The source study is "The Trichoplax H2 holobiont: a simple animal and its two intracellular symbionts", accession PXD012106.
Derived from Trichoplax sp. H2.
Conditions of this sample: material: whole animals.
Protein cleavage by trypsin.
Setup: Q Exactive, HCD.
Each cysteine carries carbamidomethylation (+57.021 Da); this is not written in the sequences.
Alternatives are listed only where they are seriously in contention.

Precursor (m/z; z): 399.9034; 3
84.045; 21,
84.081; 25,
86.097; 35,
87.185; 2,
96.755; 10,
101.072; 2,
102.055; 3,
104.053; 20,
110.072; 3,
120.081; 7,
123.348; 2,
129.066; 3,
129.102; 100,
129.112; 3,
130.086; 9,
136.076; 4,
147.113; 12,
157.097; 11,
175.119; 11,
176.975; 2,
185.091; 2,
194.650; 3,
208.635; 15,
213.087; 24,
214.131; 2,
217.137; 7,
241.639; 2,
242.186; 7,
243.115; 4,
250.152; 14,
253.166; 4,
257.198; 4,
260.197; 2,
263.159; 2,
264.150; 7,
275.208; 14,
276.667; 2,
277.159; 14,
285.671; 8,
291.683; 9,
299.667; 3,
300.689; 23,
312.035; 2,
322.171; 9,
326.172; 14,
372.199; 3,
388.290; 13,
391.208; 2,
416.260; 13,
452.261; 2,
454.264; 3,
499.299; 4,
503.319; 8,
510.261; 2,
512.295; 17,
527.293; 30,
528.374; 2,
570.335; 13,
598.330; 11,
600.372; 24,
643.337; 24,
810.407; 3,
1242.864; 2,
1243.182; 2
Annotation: {"imm(E-H2O)": 84.045, "imm(K-NH3)": 84.081, "imm(L/I)": 86.097, "imm(Q)": 101.072, "imm(E)": 102.055, "y(1)-H2O": 129.102, "imm(R)": 129.112, "y(1)-NH3": 130.086, "y(1)": 147.113, "y(3)^2": 194.650, "b(2)-NH3": 253.166, "y(2)-H2O": 257.198, "b(4)^2": 264.150, "y(2)": 275.208, "y(5)-H2O^2": 291.683, "b(5)^2": 299.667, "y(5)^2": 300.689, "internal-PDI": 326.172, "y(3)": 388.290, "internal-PDIK": 454.264, "a(4)": 499.299, "y(4)": 503.319, "b(4)-NH3": 510.261, "b(4)": 527.293, "a(5)": 570.335, "b(5)": 598.330, "y(5)": 600.372, "b(7)": 810.407}
Peptide call: LREQAPDIKK (99%)
Modifications: none | Molecular formula: C52H92N16O16 | Mass error: +0.5 ppm